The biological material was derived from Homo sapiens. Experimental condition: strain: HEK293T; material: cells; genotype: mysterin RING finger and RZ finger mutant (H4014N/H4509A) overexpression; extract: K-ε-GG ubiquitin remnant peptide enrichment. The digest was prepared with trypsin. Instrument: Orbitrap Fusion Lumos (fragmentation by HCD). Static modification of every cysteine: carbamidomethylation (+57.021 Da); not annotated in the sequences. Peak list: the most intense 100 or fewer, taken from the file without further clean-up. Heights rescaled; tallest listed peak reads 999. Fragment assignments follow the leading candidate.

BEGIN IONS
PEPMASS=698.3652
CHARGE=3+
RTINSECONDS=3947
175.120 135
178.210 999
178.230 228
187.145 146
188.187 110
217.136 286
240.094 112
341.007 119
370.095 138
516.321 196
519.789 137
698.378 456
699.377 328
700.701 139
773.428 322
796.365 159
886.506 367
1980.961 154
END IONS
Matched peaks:
- 175.120: y1
- 217.136: a2
- 516.321: y3
- 773.428: y5
- 886.506: y6
Top hit: MLNTLQTNAGYLEQVK(+114.04)R
Est. probability: 90%
Calculated mass: 2092.0735 Da | Error: +0.1 ppm | Taxon: Homo sapiens | Measured neutral mass: 2092.074 Da | Order taken from the database: M1-Y11, E13-Q14, V15-K16